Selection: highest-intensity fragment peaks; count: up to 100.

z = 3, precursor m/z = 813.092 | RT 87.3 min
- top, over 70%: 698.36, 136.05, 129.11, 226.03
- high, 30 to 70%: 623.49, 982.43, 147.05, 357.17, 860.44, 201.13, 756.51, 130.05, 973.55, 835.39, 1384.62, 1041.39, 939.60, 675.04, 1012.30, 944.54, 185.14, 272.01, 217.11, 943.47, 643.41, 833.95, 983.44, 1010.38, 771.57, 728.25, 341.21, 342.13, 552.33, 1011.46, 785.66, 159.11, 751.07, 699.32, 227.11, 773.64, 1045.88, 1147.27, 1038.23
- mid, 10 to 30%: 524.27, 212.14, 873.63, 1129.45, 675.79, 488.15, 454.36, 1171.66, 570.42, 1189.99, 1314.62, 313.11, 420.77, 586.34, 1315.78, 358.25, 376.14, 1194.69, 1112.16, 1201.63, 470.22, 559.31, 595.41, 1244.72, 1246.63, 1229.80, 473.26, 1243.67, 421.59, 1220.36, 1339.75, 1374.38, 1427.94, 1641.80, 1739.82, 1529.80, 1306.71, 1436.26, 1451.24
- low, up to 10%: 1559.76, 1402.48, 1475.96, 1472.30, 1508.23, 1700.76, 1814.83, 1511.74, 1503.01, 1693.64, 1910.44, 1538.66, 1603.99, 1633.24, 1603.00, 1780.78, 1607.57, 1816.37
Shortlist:
1. GLPFHASGQDIANFFHPIMPLK [99%]
Modifications: none
Molecular formula: C115H169N29O28S
Neutral mass: 2436.254 Da
Peaks accounted for: y1-18 = 129.11; y1 = 147.05; y3 = 357.17; y4-18 = 470.22; y4 = 488.15; a5 = 524.27; b5 = 552.33; y18^3 = 675.04; y6 = 698.36; y6 M+1 = 699.32; b14^2 = 728.25; y20^3 = 756.51; y7 = 835.39; y17^2 = 943.47; y8 = 982.43; y8 M+1 = 983.44; b10 = 1010.38; y18^2 = 1012.30; b19^2 = 1041.39; y9 = 1129.45; y10 = 1243.67; y11 = 1314.62; y11 M+1 = 1315.78; b16 = 1739.82; y16 = 1814.83

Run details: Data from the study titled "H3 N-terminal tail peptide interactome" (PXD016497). Species of origin: Xenopus laevis. Experimental condition: material: egg extract; extract: biotinylated H3.3 N-terminal tail peptide pull-down, streptavidin beads. Protease for the digest: trypsin. Instrument: Orbitrap Fusion, HCD. Low-resolution MS/MS; allow 0.5 m/z on fragment masses.